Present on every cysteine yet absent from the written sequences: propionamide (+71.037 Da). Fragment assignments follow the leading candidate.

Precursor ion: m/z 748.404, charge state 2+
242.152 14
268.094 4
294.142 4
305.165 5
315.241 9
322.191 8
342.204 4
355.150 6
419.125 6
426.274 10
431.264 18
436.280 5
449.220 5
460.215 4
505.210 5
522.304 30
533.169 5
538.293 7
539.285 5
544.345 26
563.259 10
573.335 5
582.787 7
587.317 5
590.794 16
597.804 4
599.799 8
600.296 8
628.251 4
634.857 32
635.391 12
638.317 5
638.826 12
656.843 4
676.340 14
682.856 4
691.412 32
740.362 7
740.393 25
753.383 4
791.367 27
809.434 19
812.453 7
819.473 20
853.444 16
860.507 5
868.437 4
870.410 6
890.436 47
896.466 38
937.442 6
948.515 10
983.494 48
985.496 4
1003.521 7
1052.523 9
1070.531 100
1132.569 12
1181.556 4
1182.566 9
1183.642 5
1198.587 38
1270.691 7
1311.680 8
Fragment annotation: y2 = 322.191, y4 = 522.304, y5 = 635.391, y6 = 809.434, y7 = 896.466, y8 = 983.494, y9 = 1070.531, y10 = 1198.587, y10²⁺ = 599.799, y11 = 1311.680, b4 = 426.274, y2-NH3 = 305.165, y9-H2O = 1052.523, y10-NH3 = 1181.556, y10-H2O²⁺ = 590.794, y12-H2O²⁺ = 682.856, internal-LQ = 242.152, y10²⁺+i = 600.296
Candidates, best first:
1. LALQSSSCLSLFR [very high, 99%]
Molecular formula: C65H110N18O20S
Backbone bonds with an ion: 9 of 12
Source protein: Nck-associated protein 1 (NCKAP1, Q9Y2A7)
Taxon: Homo sapiens
Measured neutral mass: 1494.793 Da
Order not shown by the fragments: L1-A2, S10-L11, F12-R13

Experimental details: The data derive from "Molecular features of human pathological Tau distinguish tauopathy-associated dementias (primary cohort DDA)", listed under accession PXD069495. Sample organism: Homo sapiens. Sample conditions: material: cerebral cortex; clinical group: chronic traumatic encephalopathy; extract: sarkosyl-insoluble fraction. Digestion: trypsin. The instrument was timsTOF Pro.